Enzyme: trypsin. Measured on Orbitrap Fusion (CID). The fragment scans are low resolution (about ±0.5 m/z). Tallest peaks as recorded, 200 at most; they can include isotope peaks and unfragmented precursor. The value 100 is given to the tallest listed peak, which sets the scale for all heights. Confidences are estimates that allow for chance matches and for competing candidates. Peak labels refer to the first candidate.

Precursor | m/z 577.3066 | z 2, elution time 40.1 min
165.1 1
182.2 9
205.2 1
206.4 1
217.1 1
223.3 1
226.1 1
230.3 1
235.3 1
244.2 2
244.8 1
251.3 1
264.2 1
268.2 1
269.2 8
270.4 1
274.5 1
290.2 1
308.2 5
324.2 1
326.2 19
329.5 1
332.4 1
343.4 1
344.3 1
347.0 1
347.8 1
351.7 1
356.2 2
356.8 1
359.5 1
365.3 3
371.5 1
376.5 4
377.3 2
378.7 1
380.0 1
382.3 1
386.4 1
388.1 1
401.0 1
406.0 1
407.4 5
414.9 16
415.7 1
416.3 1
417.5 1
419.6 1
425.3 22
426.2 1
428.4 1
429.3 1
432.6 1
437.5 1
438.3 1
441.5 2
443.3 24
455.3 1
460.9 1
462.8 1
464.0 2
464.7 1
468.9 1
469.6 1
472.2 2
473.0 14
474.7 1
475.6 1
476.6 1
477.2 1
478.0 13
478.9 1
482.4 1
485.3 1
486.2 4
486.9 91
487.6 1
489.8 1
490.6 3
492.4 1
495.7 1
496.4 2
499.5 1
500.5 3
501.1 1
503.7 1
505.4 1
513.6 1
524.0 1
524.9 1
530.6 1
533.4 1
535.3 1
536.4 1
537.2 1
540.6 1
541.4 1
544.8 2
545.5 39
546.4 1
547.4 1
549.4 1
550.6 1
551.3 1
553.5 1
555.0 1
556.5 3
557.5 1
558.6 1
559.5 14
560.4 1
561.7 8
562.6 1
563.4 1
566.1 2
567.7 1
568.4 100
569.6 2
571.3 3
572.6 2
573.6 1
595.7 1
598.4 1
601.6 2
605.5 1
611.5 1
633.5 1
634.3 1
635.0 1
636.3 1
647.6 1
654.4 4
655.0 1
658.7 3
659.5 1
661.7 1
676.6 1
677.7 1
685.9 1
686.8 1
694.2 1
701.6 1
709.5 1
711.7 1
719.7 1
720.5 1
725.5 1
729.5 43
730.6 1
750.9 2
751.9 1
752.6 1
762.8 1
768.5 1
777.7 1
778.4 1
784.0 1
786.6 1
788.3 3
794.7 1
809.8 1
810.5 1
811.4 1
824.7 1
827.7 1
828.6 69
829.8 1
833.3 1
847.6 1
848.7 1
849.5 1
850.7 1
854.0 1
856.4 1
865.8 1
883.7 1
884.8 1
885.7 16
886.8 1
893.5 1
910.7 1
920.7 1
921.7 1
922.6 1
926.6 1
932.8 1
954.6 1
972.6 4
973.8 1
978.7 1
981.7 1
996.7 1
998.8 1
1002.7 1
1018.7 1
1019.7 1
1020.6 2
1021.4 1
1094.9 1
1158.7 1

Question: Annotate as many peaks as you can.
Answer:
182.2: y1
269.2: y2
308.2: y3-H2O
326.2: y3
407.4: y4-H2O
425.3: y4
426.2: y4 M+1
496.4: y5
500.5: b3
568.4: prec-H2O++
654.4: y7
729.5: b6
730.6: b6 M+1
828.6: b7
829.8: b7 M+1
885.7: b8
886.8: b8 M+1
972.6: b9

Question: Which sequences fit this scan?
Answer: (tmt)-GVNTGAVGSY
Estimated probability: 99%
Not ruled out: none

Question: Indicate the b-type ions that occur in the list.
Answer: b3, b6, b7, b8 and b9.

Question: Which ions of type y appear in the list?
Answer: y1, y2, y3, y4, y5 and y7.